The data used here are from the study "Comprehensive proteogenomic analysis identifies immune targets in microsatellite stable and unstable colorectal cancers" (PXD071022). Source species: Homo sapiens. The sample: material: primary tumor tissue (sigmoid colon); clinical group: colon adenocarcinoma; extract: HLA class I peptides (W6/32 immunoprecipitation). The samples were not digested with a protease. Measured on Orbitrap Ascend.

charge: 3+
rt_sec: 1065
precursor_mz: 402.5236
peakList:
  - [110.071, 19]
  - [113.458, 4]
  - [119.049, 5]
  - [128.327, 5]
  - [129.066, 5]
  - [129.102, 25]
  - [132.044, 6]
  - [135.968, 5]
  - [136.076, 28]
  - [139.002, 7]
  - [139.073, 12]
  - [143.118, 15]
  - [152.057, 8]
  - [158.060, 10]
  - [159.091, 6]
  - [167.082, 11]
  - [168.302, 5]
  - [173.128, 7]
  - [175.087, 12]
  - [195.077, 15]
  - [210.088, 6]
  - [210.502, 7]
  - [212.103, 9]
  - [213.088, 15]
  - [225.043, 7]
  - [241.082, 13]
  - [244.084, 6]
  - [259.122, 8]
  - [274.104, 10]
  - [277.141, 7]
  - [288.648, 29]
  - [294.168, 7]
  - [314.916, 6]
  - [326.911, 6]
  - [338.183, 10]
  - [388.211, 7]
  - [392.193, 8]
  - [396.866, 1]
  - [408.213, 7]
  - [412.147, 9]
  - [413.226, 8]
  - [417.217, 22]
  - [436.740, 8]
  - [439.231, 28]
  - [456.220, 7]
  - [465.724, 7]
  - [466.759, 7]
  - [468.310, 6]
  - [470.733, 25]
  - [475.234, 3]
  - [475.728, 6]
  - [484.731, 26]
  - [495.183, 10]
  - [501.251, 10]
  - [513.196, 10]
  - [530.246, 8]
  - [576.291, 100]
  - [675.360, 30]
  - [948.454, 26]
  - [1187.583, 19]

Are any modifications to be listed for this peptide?
No, nothing to report.

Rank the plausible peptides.
* QEDGTVHRTY [almost certain]

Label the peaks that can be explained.
110.071  Imm-H
136.076  Imm-Y
241.082  b2-NH3
274.104  internal DGT
288.648  y4²⁺
294.168  internal HR
338.183  y5²⁺
408.213  y7-H2O²⁺
412.147  b4-H2O
417.217  y7²⁺
439.231  y3
465.724  y8-H2O²⁺
513.196  b5-H2O
530.246  y9-H2O²⁺
576.291  y4
675.360  y5
948.454  y8

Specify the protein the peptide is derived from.
Interleukin-6 receptor subunit beta (IL6ST, P40189), residues 472 to 481.